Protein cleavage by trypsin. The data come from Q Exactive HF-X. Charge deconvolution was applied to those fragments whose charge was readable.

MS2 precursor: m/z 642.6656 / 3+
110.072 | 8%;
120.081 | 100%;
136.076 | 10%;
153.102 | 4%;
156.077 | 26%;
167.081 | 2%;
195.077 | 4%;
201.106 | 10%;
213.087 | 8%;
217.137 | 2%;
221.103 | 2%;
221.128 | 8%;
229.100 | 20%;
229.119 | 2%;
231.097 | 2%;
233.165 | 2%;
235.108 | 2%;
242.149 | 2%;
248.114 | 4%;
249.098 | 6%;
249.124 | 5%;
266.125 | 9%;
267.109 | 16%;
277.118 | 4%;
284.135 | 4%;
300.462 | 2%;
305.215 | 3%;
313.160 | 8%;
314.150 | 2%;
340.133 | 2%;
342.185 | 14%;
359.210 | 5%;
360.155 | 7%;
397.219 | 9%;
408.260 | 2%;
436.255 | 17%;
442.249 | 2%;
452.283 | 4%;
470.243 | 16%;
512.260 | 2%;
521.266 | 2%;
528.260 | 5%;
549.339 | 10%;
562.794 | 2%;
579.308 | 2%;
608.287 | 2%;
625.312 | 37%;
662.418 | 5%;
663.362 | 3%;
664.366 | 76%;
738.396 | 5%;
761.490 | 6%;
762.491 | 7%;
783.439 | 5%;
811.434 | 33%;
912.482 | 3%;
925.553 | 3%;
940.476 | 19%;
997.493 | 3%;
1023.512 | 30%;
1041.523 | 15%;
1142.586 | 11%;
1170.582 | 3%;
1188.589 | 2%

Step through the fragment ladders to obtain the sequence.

The uncharged mass of the precursor at m/z 642.6656 (3+) is 1924.975 Da.

We read the y series from the C-terminus, starting from water plus a proton (19.018):
y1 156.077: +137.059 = H
y2 284.135: +128.058 = Q
y3 397.219: +113.084 = L/I
y4 528.260: +131.041 = M
y5 625.312: +97.052 = P
y6 738.396: +113.084 = L/I
Final y -> MH+: 1187.59 = a stretch that the mass alone does not identify

b ladder as read from the N-terminus, with a proton (1.007) as the base:
b1 436.255: +435.248 = M with the terminal +304.21
b2 549.339: +113.084 = L/I
b3 664.366: +115.027 = D
b4 811.434: +147.068 = F
b5 940.476: +129.042 = E
b6 1041.523: +101.047 = T
b7 1188.589: +147.066 = F

Spectrum assigned to (tmtpro)-MLDFETFLPMLQH (calc. 1924.975 Da). Caveat: nothing in these steps tells L from I.

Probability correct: 99%
Fragment ions: [(110.072, "immonium H"), (120.081, "immonium F"), (156.077, "y1+"), (201.106, "internal PM-CO"), (213.087, "internal ET-H2O"), (221.128, "internal TF-CO"), (229.100, "internal PM"), (229.119, "internal LD"), (231.097, "internal ET"), (242.149, "internal LQ"), (249.124, "internal TF"), (266.125, "y2-H2O+"), (267.109, "y2-NH3+"), (277.118, "internal FE"), (284.135, "y2+"), (305.215, "tag ion"), (313.160, "y5++"), (342.185, "internal LPM"), (397.219, "y3+"), (408.260, "a1+"), (436.255, "b1+"), (470.243, "internal PMLQ"), (528.260, "y4+"), (549.339, "b2+"), (608.287, "y5-NH3+"), (625.312, "y5+"), (664.366, "b3+"), (738.396, "y6+"), (783.439, "a4+"), (811.434, "b4+"), (912.482, "a5+"), (940.476, "b5+"), (1023.512, "b6-H2O+"), (1041.523, "b6+"), (1170.582, "b7-H2O+"), (1188.589, "b7+")]